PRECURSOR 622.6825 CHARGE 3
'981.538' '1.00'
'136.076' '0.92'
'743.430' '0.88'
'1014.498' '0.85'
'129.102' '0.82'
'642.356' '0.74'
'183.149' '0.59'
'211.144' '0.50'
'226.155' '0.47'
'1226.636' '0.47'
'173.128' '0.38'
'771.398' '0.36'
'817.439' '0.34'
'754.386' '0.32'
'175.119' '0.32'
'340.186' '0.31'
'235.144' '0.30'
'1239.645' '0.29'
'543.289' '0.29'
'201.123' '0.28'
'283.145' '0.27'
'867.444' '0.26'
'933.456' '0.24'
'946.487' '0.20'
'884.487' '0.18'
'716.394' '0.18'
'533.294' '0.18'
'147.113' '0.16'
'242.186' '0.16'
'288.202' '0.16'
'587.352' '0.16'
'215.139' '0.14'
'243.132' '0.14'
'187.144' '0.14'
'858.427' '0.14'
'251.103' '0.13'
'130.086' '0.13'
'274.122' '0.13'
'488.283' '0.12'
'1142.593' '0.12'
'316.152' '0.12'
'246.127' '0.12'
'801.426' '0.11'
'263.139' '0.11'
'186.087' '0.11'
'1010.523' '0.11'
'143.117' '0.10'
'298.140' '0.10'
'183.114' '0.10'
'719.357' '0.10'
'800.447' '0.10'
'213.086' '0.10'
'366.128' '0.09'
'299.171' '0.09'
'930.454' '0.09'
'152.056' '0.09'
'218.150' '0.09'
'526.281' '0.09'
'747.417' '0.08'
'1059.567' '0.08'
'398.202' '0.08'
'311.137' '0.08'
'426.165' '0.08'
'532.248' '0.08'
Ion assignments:
147.113	y1 +K
218.150	y2 +A
533.294	y5 +VSE
743.430	y7 +PI
1010.523	b9
129.102	y1-H2O
130.086	y1-NH3
201.123	y2-NH3
Call: [+57.0215]-TPDKLQQAALPIVSEAK (prob. 40%)
Precursor neutral mass: 1865.026 Da

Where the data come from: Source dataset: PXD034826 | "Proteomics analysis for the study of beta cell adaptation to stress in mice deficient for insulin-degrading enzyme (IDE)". This one is from Mus musculus. The study asks how deficiency of insulin-degrading enzyme (IDE) affects protein homeostasis and the unfolded protein response in pancreatic beta cells. Islets from three IDE knockout and three wild-type non-obese diabetic (NOD) mice were compared by label-free proteomics, each sample injected three times. Recorded for this sample: strain: NOD; material: pancreatic islets. Peptides were produced with trypsin as the protease. Tandem mass spectra were obtained on timsTOF. Note that fragments of known charge are reported as if singly charged.